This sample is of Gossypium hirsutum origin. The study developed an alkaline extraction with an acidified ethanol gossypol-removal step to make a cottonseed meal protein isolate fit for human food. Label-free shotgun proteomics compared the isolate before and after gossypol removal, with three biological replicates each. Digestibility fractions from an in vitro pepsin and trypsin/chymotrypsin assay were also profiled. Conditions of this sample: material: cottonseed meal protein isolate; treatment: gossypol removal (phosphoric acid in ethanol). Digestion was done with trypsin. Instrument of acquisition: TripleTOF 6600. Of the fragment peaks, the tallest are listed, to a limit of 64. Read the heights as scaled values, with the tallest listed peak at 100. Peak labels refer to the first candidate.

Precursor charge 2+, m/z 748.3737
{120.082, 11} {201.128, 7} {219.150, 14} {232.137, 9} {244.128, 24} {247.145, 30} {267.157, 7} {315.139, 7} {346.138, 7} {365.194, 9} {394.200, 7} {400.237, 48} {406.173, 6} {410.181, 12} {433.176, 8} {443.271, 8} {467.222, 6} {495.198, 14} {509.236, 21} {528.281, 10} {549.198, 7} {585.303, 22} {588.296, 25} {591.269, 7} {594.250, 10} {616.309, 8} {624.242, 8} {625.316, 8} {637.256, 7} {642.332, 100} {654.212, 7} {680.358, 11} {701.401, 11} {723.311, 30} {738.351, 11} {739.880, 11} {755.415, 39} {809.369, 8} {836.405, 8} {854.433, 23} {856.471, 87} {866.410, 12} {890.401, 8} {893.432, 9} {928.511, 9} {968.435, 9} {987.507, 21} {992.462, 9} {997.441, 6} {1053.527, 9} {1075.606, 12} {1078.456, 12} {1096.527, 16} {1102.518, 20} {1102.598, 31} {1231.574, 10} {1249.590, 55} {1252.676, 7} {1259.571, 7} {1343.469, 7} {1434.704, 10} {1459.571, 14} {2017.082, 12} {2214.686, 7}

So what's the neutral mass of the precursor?
Applying (m/z − 1.00728) × 2 yields 1494.733 Da.

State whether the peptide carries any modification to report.
Negative.

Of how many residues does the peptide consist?
14 residues long.

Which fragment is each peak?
{"y2": 232.137, "y4": 400.237, "y5": 528.281, "y6": 585.303, "y7": 642.332, "y8": 755.415, "y9": 856.471, "y10": 987.507, "y11": 1102.518, "y12": 1249.590, "b2": 247.145, "b4": 509.236, "b10": 1096.527, "y7-17": 625.316, "y12-18": 1231.574, "y12-18^2+": 616.309, "b6-18": 723.311, "b7-18": 836.405, "b8-18": 893.432, "a2": 219.150, "imm F": 120.082}

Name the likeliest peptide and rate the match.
{"VFFDMTIGGQPAGR": 0.99}

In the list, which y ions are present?
y2, y4, y5, y6, y7, y8, y9, y10, y11 and y12.

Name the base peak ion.
The ion observed at m/z 642.332 is y7. It represents the last 7 residues (GGQPAGR), charge 1+.